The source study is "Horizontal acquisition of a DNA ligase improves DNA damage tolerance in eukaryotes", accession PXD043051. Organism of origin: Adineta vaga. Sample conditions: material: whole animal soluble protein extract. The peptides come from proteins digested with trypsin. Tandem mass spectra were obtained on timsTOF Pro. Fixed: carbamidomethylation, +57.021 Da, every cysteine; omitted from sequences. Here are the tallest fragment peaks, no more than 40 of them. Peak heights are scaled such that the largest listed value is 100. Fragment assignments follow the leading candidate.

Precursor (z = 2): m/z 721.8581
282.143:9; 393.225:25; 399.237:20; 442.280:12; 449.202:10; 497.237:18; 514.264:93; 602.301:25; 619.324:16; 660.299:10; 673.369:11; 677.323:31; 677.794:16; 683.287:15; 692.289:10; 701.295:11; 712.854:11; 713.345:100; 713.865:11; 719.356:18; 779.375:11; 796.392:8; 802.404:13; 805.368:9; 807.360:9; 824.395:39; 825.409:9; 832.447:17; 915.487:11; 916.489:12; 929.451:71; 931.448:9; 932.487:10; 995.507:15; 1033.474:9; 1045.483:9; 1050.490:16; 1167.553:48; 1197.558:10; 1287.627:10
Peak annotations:
| m/z | ion |
|---|---|
| 393.225 | y3 |
| 399.237 | b3 |
| 497.237 | b4-NH3 |
| 514.264 | b4 |
| 602.301 | y5-NH3 |
| 619.324 | y5 |
| 660.299 | b5-NH3 |
| 677.323 | b5 |
| 712.854 | prec-H2O++ |
| 713.345 | prec-NH3++ |
| 807.360 | b6-NH3 |
| 824.395 | b6 |
| 929.451 | y7 |
| 1033.474 | b8-NH3 |
| 1050.490 | b8 |
| 1197.558 | b9 |
First choice: RLEDYFPEFAR, probability 99%
Monoisotopic mass: 1441.6990 Da
Cleavages seen: 6 of 10
Observed mass: 1441.702 Da
Likely interfering peptide: YLGDYIENLDTK, charge 2, m/z 722.36; its peaks: b4 449.202, y6 719.356, y7 832.447, y8 995.507, y10 1167.553